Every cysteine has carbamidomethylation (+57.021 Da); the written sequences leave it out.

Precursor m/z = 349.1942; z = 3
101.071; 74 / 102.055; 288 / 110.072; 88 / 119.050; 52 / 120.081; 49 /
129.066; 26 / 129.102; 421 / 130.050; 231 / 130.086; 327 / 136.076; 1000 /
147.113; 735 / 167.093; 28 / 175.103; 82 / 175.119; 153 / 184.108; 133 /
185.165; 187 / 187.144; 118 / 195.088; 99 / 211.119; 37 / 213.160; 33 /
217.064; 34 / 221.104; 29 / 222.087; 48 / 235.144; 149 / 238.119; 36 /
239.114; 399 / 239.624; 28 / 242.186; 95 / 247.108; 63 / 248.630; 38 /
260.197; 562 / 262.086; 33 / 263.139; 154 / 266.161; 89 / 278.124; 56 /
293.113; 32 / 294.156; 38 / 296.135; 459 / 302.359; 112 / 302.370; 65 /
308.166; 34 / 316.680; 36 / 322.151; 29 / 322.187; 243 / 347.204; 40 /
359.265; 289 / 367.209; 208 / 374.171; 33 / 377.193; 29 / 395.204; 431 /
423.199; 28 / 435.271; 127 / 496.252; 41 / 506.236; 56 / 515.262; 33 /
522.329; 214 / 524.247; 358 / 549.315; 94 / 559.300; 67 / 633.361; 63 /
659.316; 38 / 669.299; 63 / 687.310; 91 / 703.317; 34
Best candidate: THGVEYVIK - almost certain
Theoretical neutral mass: 1044.5604 Da
Mass error: +0.4 ppm
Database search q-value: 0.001
Protein: Uncharacterized protein (C3928_07205, A0A0C9MJM3)
Observed mass: 1044.561 Da
Peaks accounted for: y_1 (147.11), y_2 (260.20), y_3 (359.27), y_4 (522.33), b_2 (239.11), b_3 (296.14), b_4 (395.20), b_5 (524.25), b_6 (687.31), y_1-H2O (129.10), y_1-NH3 (130.09), y_2-H2O (242.19), y_5-H2O (633.36), y_6-NH3^2+ (367.21), b_2-H2O (221.10), b_3-H2O (278.12), b_4-H2O (377.19), b_5-H2O (506.24), b_6-H2O (669.30), a_2 (211.12), a_5 (496.25), a_6 (659.32), internal HG-CO (167.09), internal VI-CO (185.17), internal HG (195.09), internal VI (213.16), internal YV-CO (235.14), internal YV (263.14), internal EY (293.11), internal HGV (294.16), internal HGVE (423.20), imm E (102.06), imm H (110.07), imm Y (136.08)

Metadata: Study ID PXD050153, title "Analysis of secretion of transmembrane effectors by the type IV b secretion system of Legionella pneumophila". Sample source (organism): Legionella pneumophila. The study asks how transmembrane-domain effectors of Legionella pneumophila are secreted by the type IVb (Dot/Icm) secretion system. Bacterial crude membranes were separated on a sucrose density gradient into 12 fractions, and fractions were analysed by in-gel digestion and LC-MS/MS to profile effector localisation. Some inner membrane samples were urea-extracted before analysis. Digestion enzyme: trypsin. Measured on Q Exactive (HCD).